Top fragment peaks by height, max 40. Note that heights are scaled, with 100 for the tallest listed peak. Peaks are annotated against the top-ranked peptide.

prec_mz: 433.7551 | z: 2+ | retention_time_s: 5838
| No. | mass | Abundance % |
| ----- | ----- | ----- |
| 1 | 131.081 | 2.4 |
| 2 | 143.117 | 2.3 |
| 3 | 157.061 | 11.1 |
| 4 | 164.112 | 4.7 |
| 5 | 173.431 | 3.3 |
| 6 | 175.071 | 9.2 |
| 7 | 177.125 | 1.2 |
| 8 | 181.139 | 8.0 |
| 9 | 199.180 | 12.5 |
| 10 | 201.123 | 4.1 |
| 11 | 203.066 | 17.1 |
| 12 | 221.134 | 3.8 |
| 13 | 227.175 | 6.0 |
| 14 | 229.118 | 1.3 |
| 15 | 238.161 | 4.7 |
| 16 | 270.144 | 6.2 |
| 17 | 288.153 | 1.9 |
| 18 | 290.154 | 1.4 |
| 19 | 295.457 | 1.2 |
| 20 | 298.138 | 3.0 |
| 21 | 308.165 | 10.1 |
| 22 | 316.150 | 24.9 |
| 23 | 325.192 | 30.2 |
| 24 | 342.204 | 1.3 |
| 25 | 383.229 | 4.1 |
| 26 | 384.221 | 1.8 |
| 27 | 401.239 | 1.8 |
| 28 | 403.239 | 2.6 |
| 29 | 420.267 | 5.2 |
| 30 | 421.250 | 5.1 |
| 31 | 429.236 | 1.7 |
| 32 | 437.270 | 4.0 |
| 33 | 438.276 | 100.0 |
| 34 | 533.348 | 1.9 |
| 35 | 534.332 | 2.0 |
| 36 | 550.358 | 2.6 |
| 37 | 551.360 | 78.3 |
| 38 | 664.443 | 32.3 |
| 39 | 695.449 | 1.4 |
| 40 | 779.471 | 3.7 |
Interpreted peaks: 181.139: y1; 238.161: y2; 325.192: y3; 438.276: y4; 551.360: y5; 664.443: y6; 779.471: y7; 203.066: b2; 316.150: b3; 429.236: b4; 164.112: y1-NH3; 221.134: y2-NH3; 308.165: y3-NH3; 420.267: y4-H2O; 421.250: y4-NH3; 533.348: y5-H2O; 534.332: y5-NH3; 298.138: b3-H2O; 175.071: a2; 288.153: a3; 401.239: a4; 199.180: int LL-CO; 201.123: int LS; 227.175: int LL; 229.118: int DL; 342.204: int DLL
Top hit: SDLLLSGR[+6.0201]
Match confidence: 99%
Modified residues: a heavy SILAC label on R8
Molecular formula: C30[13C]6H65N11O13
Monoisotopic mass: 865.4965 Da
Share of listed intensity explained: 89%
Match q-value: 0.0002
Residues the ladder does not order: none

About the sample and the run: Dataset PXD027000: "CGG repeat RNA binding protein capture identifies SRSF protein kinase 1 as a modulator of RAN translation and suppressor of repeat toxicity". The sample comes from Homo sapiens. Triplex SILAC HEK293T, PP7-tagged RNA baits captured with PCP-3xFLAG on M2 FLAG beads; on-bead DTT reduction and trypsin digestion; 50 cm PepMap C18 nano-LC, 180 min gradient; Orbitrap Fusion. Experimental condition: strain: HEK293T; material: cells; extract: FLAG pull-down of PP7-tagged RNA. Enzyme: trypsin. MS instrument: Orbitrap Fusion | fragmentation: HCD.